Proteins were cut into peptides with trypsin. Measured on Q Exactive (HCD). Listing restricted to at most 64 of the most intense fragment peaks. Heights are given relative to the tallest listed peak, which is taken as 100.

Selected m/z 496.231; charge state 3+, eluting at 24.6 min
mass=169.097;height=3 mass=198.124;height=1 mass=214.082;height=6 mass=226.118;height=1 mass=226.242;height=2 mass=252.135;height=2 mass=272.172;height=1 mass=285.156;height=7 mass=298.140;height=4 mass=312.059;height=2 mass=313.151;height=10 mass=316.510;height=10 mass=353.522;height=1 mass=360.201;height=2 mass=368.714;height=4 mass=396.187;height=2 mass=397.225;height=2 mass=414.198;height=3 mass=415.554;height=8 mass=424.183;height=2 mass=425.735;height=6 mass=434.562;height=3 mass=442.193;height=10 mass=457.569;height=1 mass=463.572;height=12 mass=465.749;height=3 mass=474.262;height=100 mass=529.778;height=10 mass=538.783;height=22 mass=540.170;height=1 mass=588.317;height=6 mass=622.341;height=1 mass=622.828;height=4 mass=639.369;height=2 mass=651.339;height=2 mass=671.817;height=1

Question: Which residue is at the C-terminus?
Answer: Arginine (R).

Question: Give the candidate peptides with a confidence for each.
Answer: SGS[Phospho]VEPGGPPGGRPR (99%)

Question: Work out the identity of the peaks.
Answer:
- y2, 272.172
- y6, 639.369
- y7^2+, 368.714
- y8^2+, 397.225
- y9^2+, 425.735
- y10^2+, 474.262
- y11^2+, 538.783
- y12^2+, 588.317
- y13^2+, 671.817
- b3, 312.059
- b5, 540.170
- y6-17, 622.341
- y7-17^2+, 360.201
- y10-17^2+, 465.749
- y11-18^2+, 529.778
- y13-98^2+, 622.828
- y14-98^2+, 651.339
- b3-98, 214.082
- b4-98, 313.151
- b5-98, 442.193
- p-98^3+, 463.572
- internal GPP, 252.135

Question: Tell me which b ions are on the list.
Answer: b3 and b5.

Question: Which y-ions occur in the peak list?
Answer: y2, y6, y7, y8, y9, y10, y11, y12 and y13.